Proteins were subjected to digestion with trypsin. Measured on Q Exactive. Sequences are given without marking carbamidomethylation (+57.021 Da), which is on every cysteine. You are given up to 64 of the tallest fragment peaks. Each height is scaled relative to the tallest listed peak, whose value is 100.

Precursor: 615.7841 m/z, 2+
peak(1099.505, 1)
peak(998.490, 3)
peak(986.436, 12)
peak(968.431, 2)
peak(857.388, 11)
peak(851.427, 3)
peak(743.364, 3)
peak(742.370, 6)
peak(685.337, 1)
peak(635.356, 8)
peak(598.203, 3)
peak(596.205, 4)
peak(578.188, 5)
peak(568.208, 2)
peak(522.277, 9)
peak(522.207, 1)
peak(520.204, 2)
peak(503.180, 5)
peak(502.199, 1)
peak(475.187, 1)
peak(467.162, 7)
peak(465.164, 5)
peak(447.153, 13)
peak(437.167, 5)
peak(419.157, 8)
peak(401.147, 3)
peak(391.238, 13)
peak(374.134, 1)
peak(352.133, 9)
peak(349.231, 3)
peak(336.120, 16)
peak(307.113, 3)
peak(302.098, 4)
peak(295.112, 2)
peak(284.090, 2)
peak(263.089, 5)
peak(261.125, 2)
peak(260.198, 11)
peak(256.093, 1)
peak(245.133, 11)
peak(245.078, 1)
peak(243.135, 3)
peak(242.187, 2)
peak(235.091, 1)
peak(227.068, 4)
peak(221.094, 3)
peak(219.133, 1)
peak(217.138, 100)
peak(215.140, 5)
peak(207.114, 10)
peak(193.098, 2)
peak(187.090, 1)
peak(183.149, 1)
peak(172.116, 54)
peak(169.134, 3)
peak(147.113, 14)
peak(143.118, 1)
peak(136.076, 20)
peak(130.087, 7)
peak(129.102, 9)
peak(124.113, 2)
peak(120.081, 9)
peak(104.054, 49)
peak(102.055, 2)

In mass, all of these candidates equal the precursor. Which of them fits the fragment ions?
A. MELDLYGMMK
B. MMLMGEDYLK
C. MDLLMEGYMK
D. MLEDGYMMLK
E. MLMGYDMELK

D. A count of matched b and y ions gives 4 for A, 4 for B, 2 for C, 10 for D and 5 for E.

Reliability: 0.99
Peak labels: imm(E) 102.055, imm(M) 104.054, y1-H2O 129.102, y1-NH3 130.087, imm(Y) 136.076, y1 147.113, int(GY-CO) 193.098, int(LE-CO) 215.140, a2 217.138, int(GY) 221.094, int(ED-H2O) 227.068, y2-H2O 242.187, int(LE) 243.135, int(ED) 245.078, b2 245.133, y2 260.198, int(MM) 263.089, int(EDG-H2O) 284.090, int(YM) 295.112, int(EDG) 302.098, int(DGY) 336.120, int(GYM) 352.133, y3 391.238, int(EDGY) 465.164, int(DGYM) 467.162, y4 522.277, y5 685.337, y6 742.370, y7 857.388, y8-H2O 968.431, y8 986.436, y9 1099.505